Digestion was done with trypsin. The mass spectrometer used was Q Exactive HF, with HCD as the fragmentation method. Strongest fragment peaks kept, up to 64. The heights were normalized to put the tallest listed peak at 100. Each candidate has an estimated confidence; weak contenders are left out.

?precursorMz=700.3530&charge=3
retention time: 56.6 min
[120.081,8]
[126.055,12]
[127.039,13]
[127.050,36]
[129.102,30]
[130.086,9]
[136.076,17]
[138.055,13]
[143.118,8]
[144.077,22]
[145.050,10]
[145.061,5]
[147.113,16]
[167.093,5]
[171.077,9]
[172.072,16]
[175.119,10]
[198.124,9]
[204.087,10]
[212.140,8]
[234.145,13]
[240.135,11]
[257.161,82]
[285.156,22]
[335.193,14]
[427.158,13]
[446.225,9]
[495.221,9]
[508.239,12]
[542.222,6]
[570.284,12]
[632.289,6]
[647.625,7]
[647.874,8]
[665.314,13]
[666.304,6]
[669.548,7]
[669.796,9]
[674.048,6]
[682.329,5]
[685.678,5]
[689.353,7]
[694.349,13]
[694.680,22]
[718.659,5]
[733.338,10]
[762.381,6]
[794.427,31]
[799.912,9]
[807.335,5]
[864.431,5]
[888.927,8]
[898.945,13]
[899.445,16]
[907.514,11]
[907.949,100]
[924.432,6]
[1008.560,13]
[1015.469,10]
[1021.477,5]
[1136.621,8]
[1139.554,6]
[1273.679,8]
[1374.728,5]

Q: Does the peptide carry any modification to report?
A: Yes. Mods: carbamidomethylation on the N-terminus.

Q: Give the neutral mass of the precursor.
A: That works out to 2098.037 Da: (m/z − 1.00728) × 3.

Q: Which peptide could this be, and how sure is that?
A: (cam)-NISESHTHQTIGSTTLTSK - good, 85%

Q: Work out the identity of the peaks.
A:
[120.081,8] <n/a>
[126.055,12] <n/a>
[127.039,13] <n/a>
[127.050,36] <internal GS-H2O>
[129.102,30] <y1-H2O>
[130.086,9] <y1-NH3>
[136.076,17] <n/a>
[138.055,13] <n/a>
[143.118,8] <n/a>
[144.077,22] <a1>
[145.050,10] <n/a>
[145.061,5] <internal GS>
[147.113,16] <y1>
[167.093,5] <n/a>
[171.077,9] <n/a>
[172.072,16] <b1>
[175.119,10] <n/a>
[198.124,9] <n/a>
[204.087,10] <n/a>
[212.140,8] <n/a>
[234.145,13] <y2>
[240.135,11] <n/a>
[257.161,82] <a2>
[285.156,22] <b2>
[335.193,14] <y3>
[427.158,13] <n/a>
[446.225,9] <n/a>
[495.221,9] <n/a>
[508.239,12] <n/a>
[542.222,6] <n/a>
[570.284,12] <n/a>
[632.289,6] <n/a>
[647.625,7] <n/a>
[647.874,8] <n/a>
[665.314,13] <n/a>
[666.304,6] <n/a>
[669.548,7] <n/a>
[669.796,9] <n/a>
[674.048,6] <n/a>
[682.329,5] <n/a>
[685.678,5] <n/a>
[689.353,7] <n/a>
[694.349,13] <precursor-H2O³⁺>
[694.680,22] <precursor-NH3³⁺>
[718.659,5] <n/a>
[733.338,10] <n/a>
[762.381,6] <n/a>
[794.427,31] <y8>
[799.912,9] <y15²⁺>
[807.335,5] <n/a>
[864.431,5] <y16²⁺>
[888.927,8] <n/a>
[898.945,13] <y17-H2O²⁺>
[899.445,16] <y17-NH3²⁺>
[907.514,11] <y9>
[907.949,100] <y17²⁺>
[924.432,6] <n/a>
[1008.560,13] <y10>
[1015.469,10] <n/a>
[1021.477,5] <n/a>
[1136.621,8] <y11>
[1139.554,6] <n/a>
[1273.679,8] <y12>
[1374.728,5] <y13>

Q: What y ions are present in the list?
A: y1, y2, y3, y8, y9, y10, y11, y12, y13, y15, y16 and y17.